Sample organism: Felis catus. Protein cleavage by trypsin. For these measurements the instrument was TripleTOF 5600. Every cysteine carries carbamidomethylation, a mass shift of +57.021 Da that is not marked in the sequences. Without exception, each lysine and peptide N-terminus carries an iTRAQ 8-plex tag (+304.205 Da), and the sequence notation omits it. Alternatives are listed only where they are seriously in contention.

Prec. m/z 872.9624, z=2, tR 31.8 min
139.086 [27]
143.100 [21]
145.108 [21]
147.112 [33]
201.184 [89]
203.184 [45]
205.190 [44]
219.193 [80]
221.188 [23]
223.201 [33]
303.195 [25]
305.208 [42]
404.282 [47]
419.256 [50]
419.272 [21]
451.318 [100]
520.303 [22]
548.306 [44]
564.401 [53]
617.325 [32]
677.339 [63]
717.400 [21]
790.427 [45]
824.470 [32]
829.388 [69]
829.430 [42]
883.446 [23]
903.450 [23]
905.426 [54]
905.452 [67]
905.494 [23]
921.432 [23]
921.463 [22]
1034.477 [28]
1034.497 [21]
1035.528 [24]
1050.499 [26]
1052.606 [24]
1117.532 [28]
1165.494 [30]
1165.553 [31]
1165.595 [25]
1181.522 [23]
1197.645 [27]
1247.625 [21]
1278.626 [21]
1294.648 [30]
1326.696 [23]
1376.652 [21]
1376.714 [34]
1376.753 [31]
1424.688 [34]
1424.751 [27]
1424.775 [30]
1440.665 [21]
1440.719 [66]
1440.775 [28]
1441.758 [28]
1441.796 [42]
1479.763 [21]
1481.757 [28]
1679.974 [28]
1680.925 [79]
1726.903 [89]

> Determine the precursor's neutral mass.
1743.910 Da, which is the difference m/z − 1.00728 multiplied by 2.

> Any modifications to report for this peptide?
Yes, namely oxidation on M7.

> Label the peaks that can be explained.
y1+ = 451.318, b5+ = 905.452, b3+ = 677.339, y2+ = 564.401, b1+ = 419.256, b4+ = 790.427, b2+ = 548.306, b7-CH4SO+ = 1117.532, y7+ = 1197.645, b7+ = 1181.522, y8+ = 1326.696, a2+ = 520.303, b6+ = 1034.497

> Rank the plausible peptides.
NEEIDEM[Oxidation]LK
ID confidence: confident

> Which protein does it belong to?
Myosin light chain 2 (A0ABI7XUC6), residues 88 to 96 (other genes whose proteins hold it: 2).

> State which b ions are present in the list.
b1, b2, b3, b4, b5, b6 and b7.

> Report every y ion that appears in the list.
y1, y2, y7 and y8.